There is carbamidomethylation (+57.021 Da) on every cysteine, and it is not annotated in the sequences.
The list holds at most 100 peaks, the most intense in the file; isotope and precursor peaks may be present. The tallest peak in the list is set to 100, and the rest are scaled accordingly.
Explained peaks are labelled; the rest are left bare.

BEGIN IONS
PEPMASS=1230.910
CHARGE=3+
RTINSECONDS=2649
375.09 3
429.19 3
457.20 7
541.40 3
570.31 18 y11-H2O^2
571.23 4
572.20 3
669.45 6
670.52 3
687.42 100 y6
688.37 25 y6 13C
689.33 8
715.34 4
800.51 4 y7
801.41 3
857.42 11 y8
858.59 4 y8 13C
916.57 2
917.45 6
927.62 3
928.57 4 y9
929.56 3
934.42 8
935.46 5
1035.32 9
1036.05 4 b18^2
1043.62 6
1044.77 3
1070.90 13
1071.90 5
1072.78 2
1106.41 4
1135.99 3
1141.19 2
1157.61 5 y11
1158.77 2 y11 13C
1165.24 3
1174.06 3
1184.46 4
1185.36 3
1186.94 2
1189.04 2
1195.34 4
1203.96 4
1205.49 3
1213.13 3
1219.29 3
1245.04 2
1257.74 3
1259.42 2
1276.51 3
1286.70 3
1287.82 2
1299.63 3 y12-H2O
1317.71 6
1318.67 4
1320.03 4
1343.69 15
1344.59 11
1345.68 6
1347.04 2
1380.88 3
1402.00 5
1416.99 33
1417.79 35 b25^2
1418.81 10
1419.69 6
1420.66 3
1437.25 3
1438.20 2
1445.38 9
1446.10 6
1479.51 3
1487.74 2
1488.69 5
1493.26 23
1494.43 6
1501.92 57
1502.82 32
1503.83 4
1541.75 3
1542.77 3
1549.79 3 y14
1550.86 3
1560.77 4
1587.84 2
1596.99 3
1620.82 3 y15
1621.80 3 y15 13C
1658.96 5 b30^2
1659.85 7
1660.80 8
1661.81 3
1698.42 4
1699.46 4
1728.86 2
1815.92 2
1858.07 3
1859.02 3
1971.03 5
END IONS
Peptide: MDVLLPLFDDADPTWELVAMTCDNAGIPNTVEK
Assignment confidence: very likely, 90%
Mods: only the fixed ones
Elemental formula: C162H252N38O54S3
Share of listed intensity explained: 32%
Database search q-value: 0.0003
Protein's organism: Eubacterium limosum
Observed mass: 3689.708 Da

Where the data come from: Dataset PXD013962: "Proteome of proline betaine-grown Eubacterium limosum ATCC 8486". Origin (species): Eubacterium limosum. Sample conditions: strain: ATCC 8486; material: cells; medium: defined medium with 50 mM proline betaine; treatment: growth substrate proline betaine. Digestion enzyme: trypsin. The mass spectrometer was Orbitrap Fusion. Fragments were measured at unit resolution, so match them within 0.5 m/z.